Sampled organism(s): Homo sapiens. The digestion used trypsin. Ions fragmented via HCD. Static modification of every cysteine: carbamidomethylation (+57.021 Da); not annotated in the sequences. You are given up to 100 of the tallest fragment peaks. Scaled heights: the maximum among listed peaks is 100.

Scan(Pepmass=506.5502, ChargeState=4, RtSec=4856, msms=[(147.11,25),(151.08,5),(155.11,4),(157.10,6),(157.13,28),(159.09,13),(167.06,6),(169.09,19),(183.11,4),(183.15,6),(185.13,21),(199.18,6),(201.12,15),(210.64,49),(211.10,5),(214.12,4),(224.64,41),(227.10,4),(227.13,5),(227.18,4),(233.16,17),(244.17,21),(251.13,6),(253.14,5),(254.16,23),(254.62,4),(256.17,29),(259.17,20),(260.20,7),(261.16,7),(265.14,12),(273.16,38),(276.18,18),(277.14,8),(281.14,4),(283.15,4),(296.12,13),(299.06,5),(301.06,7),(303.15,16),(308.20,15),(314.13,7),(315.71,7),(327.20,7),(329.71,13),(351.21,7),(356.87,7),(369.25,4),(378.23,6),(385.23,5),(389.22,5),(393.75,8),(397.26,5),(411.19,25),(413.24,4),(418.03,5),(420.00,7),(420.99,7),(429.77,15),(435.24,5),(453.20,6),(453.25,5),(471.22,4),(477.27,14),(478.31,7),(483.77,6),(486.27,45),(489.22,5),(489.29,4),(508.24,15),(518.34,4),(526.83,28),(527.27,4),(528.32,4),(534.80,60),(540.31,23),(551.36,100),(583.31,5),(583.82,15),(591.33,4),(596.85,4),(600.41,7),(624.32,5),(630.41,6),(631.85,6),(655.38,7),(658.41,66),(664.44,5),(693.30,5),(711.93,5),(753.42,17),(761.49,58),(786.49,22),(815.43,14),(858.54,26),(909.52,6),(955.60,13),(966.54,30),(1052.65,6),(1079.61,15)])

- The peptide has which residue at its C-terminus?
  Lysine (K).

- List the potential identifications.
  {"PRPPPLPSEPPPPLPPLPK": 0.99}

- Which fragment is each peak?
  147.11 (y1), 244.17 (y2), 551.36 (y5), 276.18 (y5^2+), 664.44 (y6), 761.49 (y7), 858.54 (y8), 429.77 (y8^2+), 955.60 (y9), 478.31 (y9^2+), 1052.65 (y10), 526.83 (y10^2+), 254.16 (b2), 351.21 (b3), 224.64 (b4^2+), 273.16 (b5^2+), 658.41 (b6), 329.71 (b6^2+), 378.23 (b7^2+), 486.27 (b9^2+), 534.80 (b10^2+), 583.31 (b11^2+), 631.85 (b12^2+), 477.27 (b9-H2O^2+), 630.41 (a6), 227.10 (int EP), 296.12 (int PSE-H2O), 308.20 (int PPL), 314.13 (int PSE), 389.22 (int PPPP), 411.19 (int PSEP), 508.24 (int PSEPP), 518.34 (int PLPPL)

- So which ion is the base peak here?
  Ion: y5. m/z: 551.36. Corresponds to the last 5 residues (PPLPK), charge 1+.

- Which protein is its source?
  Cyclin-T1 (CCNT1, O60563), residues 708 to 726.

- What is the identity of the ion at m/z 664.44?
  That peak, m/z 664.44, is y6: the last 6 residues (LPPLPK), charge 1+.